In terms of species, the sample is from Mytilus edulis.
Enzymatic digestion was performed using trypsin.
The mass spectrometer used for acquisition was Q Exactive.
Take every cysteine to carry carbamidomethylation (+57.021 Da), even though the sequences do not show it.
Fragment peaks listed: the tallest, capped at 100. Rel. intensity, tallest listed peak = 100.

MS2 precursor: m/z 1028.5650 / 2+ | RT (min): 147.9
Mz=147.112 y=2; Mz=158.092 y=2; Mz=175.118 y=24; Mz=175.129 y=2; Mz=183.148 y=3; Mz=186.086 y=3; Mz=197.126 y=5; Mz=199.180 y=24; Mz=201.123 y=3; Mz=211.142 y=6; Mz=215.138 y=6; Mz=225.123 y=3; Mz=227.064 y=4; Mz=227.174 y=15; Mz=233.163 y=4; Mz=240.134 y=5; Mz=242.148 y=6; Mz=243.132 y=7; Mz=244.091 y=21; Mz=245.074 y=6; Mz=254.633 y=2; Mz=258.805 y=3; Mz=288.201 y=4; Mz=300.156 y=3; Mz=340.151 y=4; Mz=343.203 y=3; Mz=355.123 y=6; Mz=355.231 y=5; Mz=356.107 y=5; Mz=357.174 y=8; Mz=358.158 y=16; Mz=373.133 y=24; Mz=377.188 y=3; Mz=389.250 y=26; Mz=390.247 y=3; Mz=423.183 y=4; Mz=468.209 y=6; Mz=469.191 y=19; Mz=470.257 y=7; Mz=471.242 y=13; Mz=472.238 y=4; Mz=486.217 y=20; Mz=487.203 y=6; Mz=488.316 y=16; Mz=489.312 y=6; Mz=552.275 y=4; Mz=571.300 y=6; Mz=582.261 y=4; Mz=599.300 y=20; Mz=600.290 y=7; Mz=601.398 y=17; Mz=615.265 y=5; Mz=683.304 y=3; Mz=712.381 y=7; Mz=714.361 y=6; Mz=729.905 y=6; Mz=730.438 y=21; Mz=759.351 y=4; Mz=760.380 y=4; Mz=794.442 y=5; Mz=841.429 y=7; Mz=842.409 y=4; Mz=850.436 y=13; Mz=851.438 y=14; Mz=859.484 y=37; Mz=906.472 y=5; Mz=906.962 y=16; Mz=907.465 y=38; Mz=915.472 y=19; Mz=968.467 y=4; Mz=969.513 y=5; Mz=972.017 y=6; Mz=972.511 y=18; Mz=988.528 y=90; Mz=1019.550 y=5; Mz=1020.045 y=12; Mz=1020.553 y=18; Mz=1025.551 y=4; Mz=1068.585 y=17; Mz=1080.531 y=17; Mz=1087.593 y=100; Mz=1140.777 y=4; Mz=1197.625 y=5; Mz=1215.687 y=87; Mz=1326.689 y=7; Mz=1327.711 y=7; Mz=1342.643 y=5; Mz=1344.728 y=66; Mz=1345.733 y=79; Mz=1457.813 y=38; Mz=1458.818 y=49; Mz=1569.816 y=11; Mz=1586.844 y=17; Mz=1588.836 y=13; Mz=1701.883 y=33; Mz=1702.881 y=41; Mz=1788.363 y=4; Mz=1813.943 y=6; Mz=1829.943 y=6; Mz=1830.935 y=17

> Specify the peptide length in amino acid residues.
A total of 17 residues.

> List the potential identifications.
LLQDELEKVEEEIVTLR (0.99)

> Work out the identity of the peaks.
158.09  y1-17
175.12  y1
197.13  internal TL-18
199.18  a2
201.12  internal VT
215.14  internal TL
225.12  internal EL-18
227.06  internal DE-18
227.17  b2
242.15  internal LQ
243.13  internal EL
244.09  internal QD
245.07  internal DE
288.20  y2
340.15  internal DEL-18
355.12  internal QDE-18
355.23  b3
357.17  internal LQD
358.16  internal DEL
373.13  internal QDE
389.25  y3
470.26  b4
471.24  internal EEIV
486.22  internal LQDE
487.20  internal DELE
488.32  y4
599.30  b5
601.40  y5
712.38  b6
730.44  y6
841.43  b7
851.44  y14^2
859.48  y7
906.47  y15-18^2
906.96  y15-17^2
915.47  y15^2
969.51  b8
972.02  y16^2
988.53  y8
1019.55  parent-18^2
1020.05  parent-17^2
1020.55  parent-17^2+i
1068.59  b9
1087.59  y9
1197.63  b10
1215.69  y10
1327.71  y11-17
1344.73  y11
1345.73  y11+i
1457.81  y12
1458.82  y12+i
1569.82  y13-17
1586.84  y13
1701.88  y14
1702.88  y14+i
1829.94  y15

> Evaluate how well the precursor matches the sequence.
Calc. m/z 1028.5623, error +2.7 ppm.

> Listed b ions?
b2, b3, b4, b5, b6, b7, b8, b9 and b10.